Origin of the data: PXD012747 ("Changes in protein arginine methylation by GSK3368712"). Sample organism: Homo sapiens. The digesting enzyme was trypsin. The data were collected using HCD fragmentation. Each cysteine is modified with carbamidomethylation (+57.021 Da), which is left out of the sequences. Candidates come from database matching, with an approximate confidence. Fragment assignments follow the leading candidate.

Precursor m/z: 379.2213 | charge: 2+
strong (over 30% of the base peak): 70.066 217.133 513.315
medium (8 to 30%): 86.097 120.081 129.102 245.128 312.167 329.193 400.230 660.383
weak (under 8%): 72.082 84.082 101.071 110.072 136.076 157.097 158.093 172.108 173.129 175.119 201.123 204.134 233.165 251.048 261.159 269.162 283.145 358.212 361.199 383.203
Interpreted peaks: 70.07 Imm-P, 86.10 Imm-L/I, 120.08 Imm-F, 158.09 y(1)-NH3+, 175.12 y(1)+, 217.13 a(2)+, 233.17 int FL-CO, 245.13 b(2)+, 261.16 int FL, 312.17 y(3)-NH3+, 329.19 y(3)+, 358.21 b(3)+, 383.20 y(4)-NH3+, 400.23 y(4)+, 513.32 y(5)+, 660.38 y(6)+
Best candidate: PFLAPGR
How sure: moderate